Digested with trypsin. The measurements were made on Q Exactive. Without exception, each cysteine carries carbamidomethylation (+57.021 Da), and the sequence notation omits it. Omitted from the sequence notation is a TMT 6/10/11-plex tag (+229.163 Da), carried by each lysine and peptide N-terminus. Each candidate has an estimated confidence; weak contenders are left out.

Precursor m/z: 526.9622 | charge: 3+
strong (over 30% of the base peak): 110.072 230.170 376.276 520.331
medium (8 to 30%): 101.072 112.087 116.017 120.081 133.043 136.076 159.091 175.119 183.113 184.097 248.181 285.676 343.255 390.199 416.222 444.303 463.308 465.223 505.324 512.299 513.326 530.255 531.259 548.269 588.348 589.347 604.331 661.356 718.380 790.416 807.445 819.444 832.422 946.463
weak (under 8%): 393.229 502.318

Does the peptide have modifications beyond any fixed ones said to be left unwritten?
No, none to report.

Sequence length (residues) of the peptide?
Peptide length = 11 residues.

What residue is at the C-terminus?
K, lysine.

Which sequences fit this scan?
ITCGGNNIGSK
Conf.: 99%

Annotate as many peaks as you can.
y1 +K: 376.28
y2 +S: 463.31
y3 +G: 520.33
b1 +I: 343.26
b2 +T: 444.30
b3 +C: 604.33
b4 +G: 661.36
b5 +G: 718.38
b6 +N: 832.42
b7 +N: 946.46
y3-H2O: 502.32
C(cam) immonium: 133.04
cleaved tag: 230.17

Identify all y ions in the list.
y1, y2 and y3.

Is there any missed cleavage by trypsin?
It has none.